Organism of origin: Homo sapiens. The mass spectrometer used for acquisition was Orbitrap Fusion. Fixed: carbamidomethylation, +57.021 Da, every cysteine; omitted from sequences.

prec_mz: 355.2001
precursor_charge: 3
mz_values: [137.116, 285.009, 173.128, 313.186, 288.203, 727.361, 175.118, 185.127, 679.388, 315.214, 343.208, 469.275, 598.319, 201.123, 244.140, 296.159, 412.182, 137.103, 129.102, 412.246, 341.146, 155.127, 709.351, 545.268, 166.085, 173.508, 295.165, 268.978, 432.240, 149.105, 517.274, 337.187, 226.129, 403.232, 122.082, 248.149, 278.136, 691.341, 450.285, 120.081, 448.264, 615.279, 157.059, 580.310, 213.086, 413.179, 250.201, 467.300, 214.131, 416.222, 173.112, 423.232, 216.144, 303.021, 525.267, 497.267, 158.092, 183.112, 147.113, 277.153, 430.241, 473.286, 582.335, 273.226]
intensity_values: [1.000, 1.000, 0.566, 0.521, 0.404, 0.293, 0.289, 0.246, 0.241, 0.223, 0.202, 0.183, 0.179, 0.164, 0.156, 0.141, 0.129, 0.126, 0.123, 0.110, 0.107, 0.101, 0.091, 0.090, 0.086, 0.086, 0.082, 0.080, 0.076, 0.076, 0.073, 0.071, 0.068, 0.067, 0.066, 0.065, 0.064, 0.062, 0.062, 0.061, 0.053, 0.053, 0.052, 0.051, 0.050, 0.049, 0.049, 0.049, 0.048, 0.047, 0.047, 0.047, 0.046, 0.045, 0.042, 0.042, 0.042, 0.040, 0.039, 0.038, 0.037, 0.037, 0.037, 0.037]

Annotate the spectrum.
y1 at 185.127 | y2 at 313.186 | y4 at 469.275 | y5 at 598.319 | y6 at 727.361 | y7^2 at 432.240 | b2 at 201.123 | y2-NH3 at 296.159 | y5-H2O at 580.310 | y6-H2O at 709.351 | y7-H2O^2 at 423.232 | b2-H2O at 183.112 | b4-H2O at 448.264 | a2 at 173.128

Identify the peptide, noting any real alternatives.
1. SLK[Label:13C(6)15N(2)]EEGVQR[Label:13C(6)15N(4)] 99%

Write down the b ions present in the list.
b2.